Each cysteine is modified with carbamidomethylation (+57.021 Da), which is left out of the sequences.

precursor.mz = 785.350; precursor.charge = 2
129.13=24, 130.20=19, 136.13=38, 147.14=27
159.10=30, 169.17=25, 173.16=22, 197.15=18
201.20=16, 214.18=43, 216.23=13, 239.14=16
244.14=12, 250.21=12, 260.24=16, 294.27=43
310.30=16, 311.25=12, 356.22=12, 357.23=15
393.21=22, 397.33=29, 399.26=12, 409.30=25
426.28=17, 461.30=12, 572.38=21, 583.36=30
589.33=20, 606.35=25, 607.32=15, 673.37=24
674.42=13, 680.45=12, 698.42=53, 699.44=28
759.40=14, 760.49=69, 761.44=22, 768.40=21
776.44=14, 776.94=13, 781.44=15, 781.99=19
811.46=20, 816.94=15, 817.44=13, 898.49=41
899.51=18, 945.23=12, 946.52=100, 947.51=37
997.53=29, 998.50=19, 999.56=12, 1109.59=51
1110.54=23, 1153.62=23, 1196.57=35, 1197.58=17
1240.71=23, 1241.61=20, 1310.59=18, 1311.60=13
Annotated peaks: 147.14 is y1 +K; 294.27 is y2 +F; 409.30 is y3 +D; 572.38 is y4 +Y; 673.37 is y5 +T; 760.49 is y6 +S; 946.52 is y7 +W; 1109.59 is y8 +Y; 1196.57 is y9 +S; 1310.59 is y10 +N; 260.24 is b3 +TGT; 461.30 is b5 +NS; 129.13 is y1-H2O; 356.22 is b4-H2O; 357.23 is b4-NH3; 606.35 is b6-H2O; 776.44 is parent-H2O(2+); 136.13 is immonium Y; 674.42 is y5 M+1; 761.44 is y6 M+1; 947.51 is y7 M+1; 1110.54 is y8 M+1; 1197.58 is y9 M+1; 1311.60 is y10 M+1
Sequence: TGTNSYWSTYDFK
Estimated probability: 99%
Alternative assignments: none close
Molecular formula: C72H96N16O24 | Monoisotopic mass: 1568.6783 Da | Matched intensity: 46% | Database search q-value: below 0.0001 | Protein: Sulfatase (Nmar_0156, A9A1T3) | Protein positions: 61-73 | Organism: Nitrosopumilus maritimus | Neutral mass: 1568.685 Da | Order taken from the database: T1-T3

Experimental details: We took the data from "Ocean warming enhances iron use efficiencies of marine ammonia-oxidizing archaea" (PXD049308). This one is from Nitrosopumilus maritimus SCM1. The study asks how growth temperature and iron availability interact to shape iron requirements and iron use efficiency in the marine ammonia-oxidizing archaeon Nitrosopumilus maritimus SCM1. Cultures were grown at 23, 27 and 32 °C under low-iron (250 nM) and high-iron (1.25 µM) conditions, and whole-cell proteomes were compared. Conditions of this sample: strain: SCM1; material: whole cells; medium: trace metal clean medium with 1 mM ammonia. Peptides were generated by digestion with trypsin. The measurements were made on Orbitrap Fusion. Expect fragment mass errors of up to 0.5 m/z.